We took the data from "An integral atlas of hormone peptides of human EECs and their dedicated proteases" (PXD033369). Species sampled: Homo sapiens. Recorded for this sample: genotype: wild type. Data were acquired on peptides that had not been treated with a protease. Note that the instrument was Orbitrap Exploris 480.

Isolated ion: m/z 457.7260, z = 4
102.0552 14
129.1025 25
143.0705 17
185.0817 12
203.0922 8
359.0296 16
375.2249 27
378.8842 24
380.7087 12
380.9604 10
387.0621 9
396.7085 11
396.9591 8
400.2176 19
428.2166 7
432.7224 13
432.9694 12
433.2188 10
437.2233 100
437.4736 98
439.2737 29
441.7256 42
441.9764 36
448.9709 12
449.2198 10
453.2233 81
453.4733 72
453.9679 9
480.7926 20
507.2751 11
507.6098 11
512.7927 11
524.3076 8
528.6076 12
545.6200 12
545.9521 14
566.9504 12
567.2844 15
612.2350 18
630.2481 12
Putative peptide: EDNRDSSM(+15.99)KLSFRAR
Conf.: 90%
PTMs: oxidation on M8; Explained intensity: 49%; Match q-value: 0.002; Neutral mass: 1826.875 Da; Order not shown by the fragments: N3-D5, L10-R15
Fragment assignments: a(1) at 102.06; y(6)++ at 375.22; y(13)++++ at 396.71; y(13)++++ isotope at 396.96; y(10)+++ at 400.22; y(7)++ at 439.27; precursor-CH4SO++++ at 441.73; precursor-CH4SO++++ isotope at 441.98; precursor-H2O++++ at 453.22; precursor-NH3++++ at 453.47; y(8)-CH4SO++ at 480.79; y(8)++ at 512.79; y(13)+++ at 528.61; y(14)+++ at 566.95; y(14)+++ isotope at 567.28; b(5)-H2O at 612.24; b(5) at 630.25